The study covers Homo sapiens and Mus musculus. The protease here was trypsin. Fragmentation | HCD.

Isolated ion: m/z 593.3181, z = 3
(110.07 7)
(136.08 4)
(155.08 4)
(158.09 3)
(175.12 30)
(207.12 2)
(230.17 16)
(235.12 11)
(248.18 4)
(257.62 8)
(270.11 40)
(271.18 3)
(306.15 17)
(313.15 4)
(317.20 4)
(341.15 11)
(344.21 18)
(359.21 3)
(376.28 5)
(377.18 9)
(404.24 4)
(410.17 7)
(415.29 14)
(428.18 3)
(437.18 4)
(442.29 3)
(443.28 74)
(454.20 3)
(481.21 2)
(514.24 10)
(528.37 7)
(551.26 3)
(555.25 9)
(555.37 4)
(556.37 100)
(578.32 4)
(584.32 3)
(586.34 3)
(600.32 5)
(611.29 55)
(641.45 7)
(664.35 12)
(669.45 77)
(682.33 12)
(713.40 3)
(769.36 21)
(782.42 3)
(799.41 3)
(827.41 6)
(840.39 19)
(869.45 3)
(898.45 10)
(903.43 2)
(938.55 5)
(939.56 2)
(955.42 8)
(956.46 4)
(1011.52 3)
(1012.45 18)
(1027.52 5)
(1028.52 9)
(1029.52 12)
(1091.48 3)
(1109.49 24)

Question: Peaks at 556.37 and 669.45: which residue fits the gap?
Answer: They sit 113.08 apart, and that matches leucine or isoleucine (L/I) (residue mass 113.08).

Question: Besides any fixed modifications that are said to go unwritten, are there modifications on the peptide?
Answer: Yes, it bears a TMT 6/10/11-plex tag on the N-terminus.

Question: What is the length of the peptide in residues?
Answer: It contains 15 residues.

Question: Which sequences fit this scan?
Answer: [TMT6plex]-NVLLPGDASAPHSDR
Conf.: 0.99

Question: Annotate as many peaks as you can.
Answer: 110.07 -> Imm-H; 155.08 -> int. PG; 158.09 -> y1-NH3; 175.12 -> y1; 207.12 -> int. PH-CO; 230.17 -> whole tag; 235.12 -> int. PH; 257.62 -> y4 2+; 270.11 -> int. PGD; 306.15 -> y5 2+; 341.15 -> int. PGDA; 344.21 -> b1; 377.18 -> y3; 415.29 -> a2; 428.18 -> int. PGDAS; 437.18 -> int. PHSD; 443.28 -> b2; 514.24 -> y4; 528.37 -> a3; 555.25 -> y11 2+; 556.37 -> b3; 611.29 -> y5; 641.45 -> a4; 669.45 -> b4; 682.33 -> y6; 769.36 -> y7; 840.39 -> y8; 938.55 -> b7; 955.42 -> y9; 1012.45 -> y10; 1091.48 -> y11-H2O; 1109.49 -> y11

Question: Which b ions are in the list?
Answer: b1, b2, b3, b4 and b7.

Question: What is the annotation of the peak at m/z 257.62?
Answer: What appears at m/z 257.62 is y4 2+, namely the last 4 residues (HSDR), charge 2+.